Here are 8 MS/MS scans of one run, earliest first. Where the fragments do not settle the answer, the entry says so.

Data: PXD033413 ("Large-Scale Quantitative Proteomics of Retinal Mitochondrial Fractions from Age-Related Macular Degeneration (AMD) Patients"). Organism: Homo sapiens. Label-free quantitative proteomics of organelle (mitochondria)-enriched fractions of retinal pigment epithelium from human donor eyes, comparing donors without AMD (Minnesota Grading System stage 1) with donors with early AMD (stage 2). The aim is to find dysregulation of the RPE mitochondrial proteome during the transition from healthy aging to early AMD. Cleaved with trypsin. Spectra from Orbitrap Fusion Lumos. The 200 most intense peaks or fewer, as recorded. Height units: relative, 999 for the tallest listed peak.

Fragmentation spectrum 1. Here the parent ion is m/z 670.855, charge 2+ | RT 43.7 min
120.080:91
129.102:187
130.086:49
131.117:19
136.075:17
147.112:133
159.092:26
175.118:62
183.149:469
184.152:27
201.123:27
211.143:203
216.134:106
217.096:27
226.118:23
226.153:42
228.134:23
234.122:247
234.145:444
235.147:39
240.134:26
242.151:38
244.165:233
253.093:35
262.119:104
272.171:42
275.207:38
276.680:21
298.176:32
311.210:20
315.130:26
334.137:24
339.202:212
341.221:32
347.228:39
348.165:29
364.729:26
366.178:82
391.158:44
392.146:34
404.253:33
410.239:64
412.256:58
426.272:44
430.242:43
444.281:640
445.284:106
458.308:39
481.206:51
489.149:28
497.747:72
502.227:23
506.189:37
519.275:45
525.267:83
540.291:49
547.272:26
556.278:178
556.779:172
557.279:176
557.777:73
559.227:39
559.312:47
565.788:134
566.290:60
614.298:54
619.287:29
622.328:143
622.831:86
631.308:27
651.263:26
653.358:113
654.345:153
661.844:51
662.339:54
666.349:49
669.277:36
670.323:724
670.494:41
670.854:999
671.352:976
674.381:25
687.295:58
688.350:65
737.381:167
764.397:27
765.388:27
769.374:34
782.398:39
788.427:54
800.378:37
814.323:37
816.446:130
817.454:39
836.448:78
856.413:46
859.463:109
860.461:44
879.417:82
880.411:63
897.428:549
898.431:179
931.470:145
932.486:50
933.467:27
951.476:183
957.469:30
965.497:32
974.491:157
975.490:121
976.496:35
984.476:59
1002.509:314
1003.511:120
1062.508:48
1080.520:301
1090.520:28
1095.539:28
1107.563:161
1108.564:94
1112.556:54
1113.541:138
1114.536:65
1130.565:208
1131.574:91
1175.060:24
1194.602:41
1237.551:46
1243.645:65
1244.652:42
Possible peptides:
- PLQADKEDPISK, confident
Molecular formula: C58H97N15O21 | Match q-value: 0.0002
Ions assigned: 129.102 (y1-H2O+), 130.086 (y1-NH3+), 147.112 (y1+), 183.149 (a2+), 184.152 (a2+ M+1), 201.123 (int. IS), 211.143 (b2+), 216.134 (y2-H2O+), 234.145 (y2+), 235.147 (y2+ M+1), 242.151 (int. LQ), 298.176 (int. PIS), 311.210 (a3+), 315.130 (int. QAD), 339.202 (b3+), 347.228 (y3+), 410.239 (b4+), 426.272 (y4-H2O+), 444.281 (y4+), 445.284 (y4+ M+1), 497.747 (b9++), 525.267 (b5+), 559.312 (y5+), 565.788 (y10++), 566.290 (y10++ M+1), 622.328 (y11++), 622.831 (y11++ M+1), 653.358 (b6+), 661.844 (prec-H2O++), 662.339 (prec-NH3++), 670.854 (prec++), 671.352 (prec++ M+1), 688.350 (y6+), 764.397 (b7-H2O+), 782.398 (b7+), 816.446 (y7+), 817.454 (y7+ M+1), 879.417 (b8-H2O+), 897.428 (b8+), 898.431 (b8+ M+1), 931.470 (y8+), 1002.509 (y9+), 1003.511 (y9+ M+1), 1107.563 (b10+), 1108.564 (b10+ M+1), 1112.556 (y10-H2O+), 1113.541 (y10-NH3+), 1114.536 (y10-NH3+ M+1), 1130.565 (y10+), 1131.574 (y10+ M+1), 1194.602 (b11+), 1243.645 (y11+), 1244.652 (y11+ M+1)

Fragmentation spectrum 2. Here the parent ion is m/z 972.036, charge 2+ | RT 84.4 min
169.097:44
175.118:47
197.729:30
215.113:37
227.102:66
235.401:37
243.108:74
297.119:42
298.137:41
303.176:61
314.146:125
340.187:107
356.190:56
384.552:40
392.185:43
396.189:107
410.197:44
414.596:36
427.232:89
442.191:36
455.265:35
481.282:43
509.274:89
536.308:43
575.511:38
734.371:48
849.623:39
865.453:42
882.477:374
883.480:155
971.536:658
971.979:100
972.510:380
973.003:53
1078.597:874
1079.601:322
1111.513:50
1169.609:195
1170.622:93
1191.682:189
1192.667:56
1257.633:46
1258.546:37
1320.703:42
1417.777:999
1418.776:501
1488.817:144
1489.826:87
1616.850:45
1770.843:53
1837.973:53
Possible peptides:
- IVNGAAPELPVPTGGPAVGAR, probable
Molecular formula: C86H143N25O26 | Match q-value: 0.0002
Ions assigned: 169.097 (int. AP), 175.118 (y1+), 227.102 (int. PE), 243.108 (int. NGA), 298.137 (int. APE), 303.176 (y3+), 314.146 (int. NGAA), 340.187 (int. PEL), 455.265 (b5+), 509.274 (b6-NH3+), 536.308 (int. PELPV), 734.371 (b8-H2O+), 865.453 (y10-NH3+), 882.477 (y10+), 883.480 (y10+ M+1), 1078.597 (y12+), 1079.601 (y12+ M+1), 1191.682 (y13+), 1417.777 (y15+), 1418.776 (y15+ M+1), 1488.817 (y16+), 1489.826 (y16+ M+1), 1616.850 (y18+)

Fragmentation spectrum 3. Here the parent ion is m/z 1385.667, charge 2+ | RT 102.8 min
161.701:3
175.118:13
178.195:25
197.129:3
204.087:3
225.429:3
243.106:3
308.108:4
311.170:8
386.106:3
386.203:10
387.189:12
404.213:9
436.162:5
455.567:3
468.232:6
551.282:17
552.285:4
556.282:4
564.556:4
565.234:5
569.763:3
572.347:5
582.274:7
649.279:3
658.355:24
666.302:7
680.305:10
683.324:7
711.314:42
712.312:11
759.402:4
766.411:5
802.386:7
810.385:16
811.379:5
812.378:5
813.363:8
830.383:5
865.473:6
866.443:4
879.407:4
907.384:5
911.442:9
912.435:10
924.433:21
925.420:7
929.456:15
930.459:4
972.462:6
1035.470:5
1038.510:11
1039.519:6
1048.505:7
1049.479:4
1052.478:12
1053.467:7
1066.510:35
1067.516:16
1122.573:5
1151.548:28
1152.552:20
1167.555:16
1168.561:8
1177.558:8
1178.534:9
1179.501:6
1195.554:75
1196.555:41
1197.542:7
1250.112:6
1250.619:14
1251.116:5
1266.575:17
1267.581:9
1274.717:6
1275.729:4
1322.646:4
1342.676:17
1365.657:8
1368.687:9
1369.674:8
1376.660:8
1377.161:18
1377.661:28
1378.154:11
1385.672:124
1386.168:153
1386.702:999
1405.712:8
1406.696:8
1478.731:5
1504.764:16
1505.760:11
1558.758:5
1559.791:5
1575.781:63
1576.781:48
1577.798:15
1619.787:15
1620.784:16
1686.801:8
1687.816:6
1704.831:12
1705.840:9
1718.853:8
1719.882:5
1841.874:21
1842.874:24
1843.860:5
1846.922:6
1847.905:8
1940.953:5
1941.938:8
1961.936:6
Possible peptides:
- C(+39.99)KPVNTFVHEPLVDVQNVC(+57.02)FQEK, likely
Ions assigned: 197.129 (int. PV), 308.108 (int. C(+57.02)F), 311.170 (int. PVN), 386.203 (y3-H2O+), 387.189 (y3-NH3+), 404.213 (y3+), 436.162 (int. C(+57.02)FQ), 468.232 (b4+), 551.282 (y4+), 552.285 (y4+ M+1), 565.234 (b5-NH3+), 582.274 (b5+), 658.355 (int. PVNTFV), 666.302 (b6-NH3+), 683.324 (b6+), 711.314 (y5+), 712.312 (y5+ M+1), 802.386 (a7+), 810.385 (y6+), 812.378 (b7-H2O+), 813.363 (b7-NH3+), 830.383 (b7+), 907.384 (y7-NH3+), 911.442 (b8-H2O+), 912.435 (b8-NH3+), 924.433 (y7+), 929.456 (b8+), 930.459 (b8+ M+1), 972.462 (b17-NH3++), 1035.470 (y8-NH3+), 1048.505 (b9-H2O+), 1049.479 (b9-NH3+), 1052.478 (y8+), 1066.510 (b9+), 1067.516 (b9+ M+1), 1151.548 (y9+), 1152.552 (y9+ M+1), 1167.555 (a10+), 1168.561 (a10+ M+1), 1177.558 (b10-H2O+), 1178.534 (b10-NH3+), 1195.554 (b10+), 1196.555 (b10+ M+1), 1250.112 (y21++), 1250.619 (y21++ M+1), 1251.116 (y21++ M+2), 1266.575 (y10+), 1267.581 (y10+ M+1), 1365.657 (y11+), 1376.660 (prec-H2O++), 1377.161 (prec-NH3++), 1377.661 (prec-NH3++ M+1), 1378.154 (prec-NH3++ M+2), 1385.672 (prec++), 1386.168 (prec++ M+1), 1405.712 (b12+), 1478.731 (y12+), 1504.764 (b13+), 1505.760 (b13+ M+1), 1558.758 (y13-NH3+), 1575.781 (y13+), 1576.781 (y13+ M+1), 1619.787 (b14+), 1620.784 (b14+ M+1), 1686.801 (y14-H2O+), 1687.816 (y14-H2O+ M+1), 1704.831 (y14+), 1705.840 (y14+ M+1), 1718.853 (b15+), 1841.874 (y15+), 1842.874 (y15+ M+1), 1846.922 (b16+), 1940.953 (y16+)

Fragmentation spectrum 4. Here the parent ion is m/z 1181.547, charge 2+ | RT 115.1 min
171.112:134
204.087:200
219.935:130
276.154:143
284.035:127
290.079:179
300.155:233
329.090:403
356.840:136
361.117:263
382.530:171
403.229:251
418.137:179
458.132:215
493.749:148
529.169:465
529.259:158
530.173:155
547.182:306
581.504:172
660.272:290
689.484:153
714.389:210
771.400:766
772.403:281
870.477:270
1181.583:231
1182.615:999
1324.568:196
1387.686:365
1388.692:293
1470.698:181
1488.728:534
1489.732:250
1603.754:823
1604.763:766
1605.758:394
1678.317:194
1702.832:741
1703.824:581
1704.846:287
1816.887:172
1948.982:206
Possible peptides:
- EGC(+57.02)EAIVDTGTS(+27.99)LMVGPVDEVR, unlikely
- EGC(+57.02)EAIVDTGT(+27.99)SLMVGPVDEVR, unlikely
Ions assigned for the first candidate: 290.079 (int. C(+57.02)E), 329.090 (b3-H2O+), 361.117 (int. C(+57.02)EA), 403.229 (y3+), 418.137 (int. GC(+57.02)EA), 458.132 (b4-H2O+), 529.169 (b5-H2O+), 530.173 (b5-H2O+ M+1), 547.182 (b5+), 660.272 (b6+), 714.389 (y6+), 771.400 (y7+), 772.403 (y7+ M+1), 870.477 (y8+), 1387.686 (y13+), 1388.692 (y13+ M+1), 1470.698 (y14-H2O+), 1488.728 (y14+), 1489.732 (y14+ M+1), 1603.754 (y15+), 1604.763 (y15+ M+1), 1605.758 (y15+ M+2), 1702.832 (y16+), 1703.824 (y16+ M+1)

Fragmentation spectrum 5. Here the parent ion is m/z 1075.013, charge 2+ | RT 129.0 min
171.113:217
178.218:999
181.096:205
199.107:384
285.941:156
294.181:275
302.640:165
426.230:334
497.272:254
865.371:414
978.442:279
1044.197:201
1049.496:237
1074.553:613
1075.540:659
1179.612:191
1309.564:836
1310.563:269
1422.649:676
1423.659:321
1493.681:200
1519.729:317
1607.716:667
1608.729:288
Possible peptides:
- MVPTINAIN(-17.03)YALGNEMVC(+57.02)R, possible
Ions assigned: 171.113 (int. LG), 181.096 (int. PT-H2O), 199.107 (int. PT), 497.272 (int. PTINA), 865.371 (y7+), 978.442 (y8+), 1049.496 (y9+), 1309.564 (y11+), 1310.563 (y11+ M+1), 1422.649 (y12+), 1423.659 (y12+ M+1), 1493.681 (y13+), 1607.716 (y14+), 1608.729 (y14+ M+1)

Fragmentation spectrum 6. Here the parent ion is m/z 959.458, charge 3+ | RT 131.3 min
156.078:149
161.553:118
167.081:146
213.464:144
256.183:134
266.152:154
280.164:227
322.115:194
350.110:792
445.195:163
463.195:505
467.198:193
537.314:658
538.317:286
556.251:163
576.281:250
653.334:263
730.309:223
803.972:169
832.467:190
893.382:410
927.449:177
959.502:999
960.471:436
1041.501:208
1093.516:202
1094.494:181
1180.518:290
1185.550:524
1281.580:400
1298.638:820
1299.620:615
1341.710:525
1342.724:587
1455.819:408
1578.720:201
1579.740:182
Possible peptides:
- IC(+57.02)GFQIAHNSGLPSLTSSLYSDHSWV, probable
Molecular formula: C128H190N34O40S | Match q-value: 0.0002
Ions assigned: 556.251 (b10-NH3++), 730.309 (y6+), 893.382 (y7+), 927.449 (b8+), 1041.501 (b9+), 1093.516 (y9+), 1180.518 (y10+), 1185.550 (b11+), 1281.580 (y11+), 1298.638 (b12+), 1578.720 (y14+)

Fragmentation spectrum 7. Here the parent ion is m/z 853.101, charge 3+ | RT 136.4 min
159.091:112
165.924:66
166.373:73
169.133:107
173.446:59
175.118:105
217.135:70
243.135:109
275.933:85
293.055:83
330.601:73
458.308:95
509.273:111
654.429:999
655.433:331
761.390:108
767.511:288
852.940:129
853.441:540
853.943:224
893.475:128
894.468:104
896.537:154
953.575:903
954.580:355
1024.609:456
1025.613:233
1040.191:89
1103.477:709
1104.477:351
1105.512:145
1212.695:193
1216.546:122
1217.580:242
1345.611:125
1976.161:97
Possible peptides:
- TFSHELSD(-18.01)FGLESTAGEIPVVAIR, unlikely
- T(-18.01)FSHELSDFGLESTAGEIPVVAIR, unlikely
Ions assigned for the first candidate: 175.118 (y1+), 243.135 (int. EL), 458.308 (y4+), 654.429 (y6+), 655.433 (y6+ M+1), 767.511 (y7+), 953.575 (y9+), 954.580 (y9+ M+1), 1024.609 (y10+), 1025.613 (y10+ M+1), 1103.477 (b10+), 1104.477 (b10+ M+1), 1212.695 (y12+), 1216.546 (b11+), 1345.611 (b12+)

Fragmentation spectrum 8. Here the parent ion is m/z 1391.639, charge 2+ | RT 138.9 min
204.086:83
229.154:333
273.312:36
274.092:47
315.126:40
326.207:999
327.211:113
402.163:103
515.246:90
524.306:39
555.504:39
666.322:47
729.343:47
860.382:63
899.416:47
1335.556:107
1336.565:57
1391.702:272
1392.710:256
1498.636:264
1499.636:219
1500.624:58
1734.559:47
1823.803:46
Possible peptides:
- SGDAAIVDMVPGKPMC(+57.02)VESFSDYPPL, probable
Molecular formula: C122H188N28O40S3 | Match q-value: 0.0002
Ions assigned: 229.154 (y2+), 326.207 (y3+), 327.211 (y3+ M+1), 402.163 (b5+), 515.246 (b6+), 729.343 (b8+), 860.382 (b9+)